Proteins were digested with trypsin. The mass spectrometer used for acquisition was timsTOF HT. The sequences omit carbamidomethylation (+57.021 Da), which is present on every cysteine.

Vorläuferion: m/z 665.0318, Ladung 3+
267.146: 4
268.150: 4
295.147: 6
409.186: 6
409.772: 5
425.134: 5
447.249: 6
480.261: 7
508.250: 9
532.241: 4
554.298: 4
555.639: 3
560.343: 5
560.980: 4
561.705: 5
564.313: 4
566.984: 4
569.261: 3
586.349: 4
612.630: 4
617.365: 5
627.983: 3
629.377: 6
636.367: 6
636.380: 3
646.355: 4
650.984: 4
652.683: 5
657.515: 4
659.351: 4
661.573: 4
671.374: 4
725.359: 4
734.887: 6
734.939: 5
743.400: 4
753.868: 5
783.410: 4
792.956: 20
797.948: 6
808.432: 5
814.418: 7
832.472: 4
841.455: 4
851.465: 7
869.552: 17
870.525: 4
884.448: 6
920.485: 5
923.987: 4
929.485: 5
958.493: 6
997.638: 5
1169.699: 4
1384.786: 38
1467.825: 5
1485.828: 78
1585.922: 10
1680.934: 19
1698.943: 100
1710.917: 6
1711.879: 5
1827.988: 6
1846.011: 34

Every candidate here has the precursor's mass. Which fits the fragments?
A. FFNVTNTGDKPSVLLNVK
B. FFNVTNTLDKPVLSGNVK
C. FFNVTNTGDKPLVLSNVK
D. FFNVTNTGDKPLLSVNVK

C = FFNVTNTGDKPLVLSNVK. Number of matched b and y ions: 12 for A, 11 for B, 14 for C and 12 for D.

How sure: 99%
Assigned peaks:
* 267.146 = a2
* 295.147 = b2
* 409.186 = b3
* 447.249 = y4
* 480.261 = a4
* 508.250 = b4
* 560.343 = y5
* 566.984 = y16+++
* 659.351 = prec-NH3+++
* 792.956 = y15++
* 808.432 = b15-H2O++
* 841.455 = y16-NH3++
* 869.552 = y8
* 923.987 = b17++
* 997.638 = y9
* 1169.699 = y11
* 1384.786 = y13
* 1467.825 = y14-H2O
* 1485.828 = y14
* 1680.934 = y16-H2O
* 1698.943 = y16
* 1827.988 = y17-H2O
* 1846.011 = y17